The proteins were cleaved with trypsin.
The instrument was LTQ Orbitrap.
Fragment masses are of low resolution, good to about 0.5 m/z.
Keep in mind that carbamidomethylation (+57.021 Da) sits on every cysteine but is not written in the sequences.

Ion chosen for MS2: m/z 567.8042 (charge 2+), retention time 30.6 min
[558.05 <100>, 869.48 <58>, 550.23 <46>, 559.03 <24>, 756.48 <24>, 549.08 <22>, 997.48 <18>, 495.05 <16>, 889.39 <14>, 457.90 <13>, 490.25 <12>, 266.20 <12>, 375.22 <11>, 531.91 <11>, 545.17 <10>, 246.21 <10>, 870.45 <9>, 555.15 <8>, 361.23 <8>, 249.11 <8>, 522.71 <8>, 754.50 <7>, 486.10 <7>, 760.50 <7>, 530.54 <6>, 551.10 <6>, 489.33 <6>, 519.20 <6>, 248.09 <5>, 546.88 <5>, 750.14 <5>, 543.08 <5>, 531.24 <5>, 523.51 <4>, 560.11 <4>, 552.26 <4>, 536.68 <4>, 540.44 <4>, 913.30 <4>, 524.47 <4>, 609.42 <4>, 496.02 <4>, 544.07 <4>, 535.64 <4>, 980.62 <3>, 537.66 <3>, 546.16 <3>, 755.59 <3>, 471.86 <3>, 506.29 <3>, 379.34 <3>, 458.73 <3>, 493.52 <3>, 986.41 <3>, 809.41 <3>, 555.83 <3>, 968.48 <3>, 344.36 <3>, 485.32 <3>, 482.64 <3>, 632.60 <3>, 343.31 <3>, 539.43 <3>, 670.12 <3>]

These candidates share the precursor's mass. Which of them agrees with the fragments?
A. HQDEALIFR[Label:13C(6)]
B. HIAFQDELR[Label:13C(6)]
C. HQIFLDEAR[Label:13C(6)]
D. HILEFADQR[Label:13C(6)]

Select C (HQIFLDEAR[Label:13C(6)]).

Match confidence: very high
Interpreted peaks: 869.48 y7, 756.48 y6, 997.48 y8, 266.20 b2, 870.45 y7+i, 361.23 b3-H2O, 249.11 b2-NH3, 754.50 b6, 248.09 b2-H2O, 609.42 y5, 980.62 y8-NH3, 755.59 b6+i, 379.34 b3